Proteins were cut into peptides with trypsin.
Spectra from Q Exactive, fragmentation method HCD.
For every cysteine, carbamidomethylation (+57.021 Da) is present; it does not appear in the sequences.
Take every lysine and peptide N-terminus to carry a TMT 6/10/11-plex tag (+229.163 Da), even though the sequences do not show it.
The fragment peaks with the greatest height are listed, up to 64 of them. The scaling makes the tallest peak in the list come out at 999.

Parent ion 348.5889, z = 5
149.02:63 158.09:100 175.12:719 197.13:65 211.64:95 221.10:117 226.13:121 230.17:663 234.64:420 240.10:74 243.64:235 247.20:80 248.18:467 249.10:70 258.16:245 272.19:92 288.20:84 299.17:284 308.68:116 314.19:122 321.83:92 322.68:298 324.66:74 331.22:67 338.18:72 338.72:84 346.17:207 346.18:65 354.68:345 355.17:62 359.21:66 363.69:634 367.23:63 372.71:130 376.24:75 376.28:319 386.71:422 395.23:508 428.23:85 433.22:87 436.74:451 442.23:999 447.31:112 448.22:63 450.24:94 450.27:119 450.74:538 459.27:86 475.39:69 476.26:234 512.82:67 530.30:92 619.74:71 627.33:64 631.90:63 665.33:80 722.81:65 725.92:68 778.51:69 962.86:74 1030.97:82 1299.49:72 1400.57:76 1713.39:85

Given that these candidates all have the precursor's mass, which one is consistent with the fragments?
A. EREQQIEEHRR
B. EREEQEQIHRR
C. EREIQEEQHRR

EREQQIEEHRR (A). In terms of matched b and y ions, the counts are 10 for A, 6 for B and 6 for C.

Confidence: firm, 99%
Annotated peaks: 175.12 y1 | 331.22 y2 | 234.64 y3++ | 299.17 y4++ | 363.69 y5++ | 359.21 b1 | 258.16 b2++ | 322.68 b3++ | 386.71 b4++ | 450.74 b5++ | 158.09 y1-NH3 | 314.19 y2-NH3 | 450.27 y3-H2O | 226.13 y3-NH3++ | 354.68 y5-H2O++ | 355.17 y5-NH3++ | 627.33 b3-NH3 | 442.23 b5-NH3++ | 230.17 cleaved tag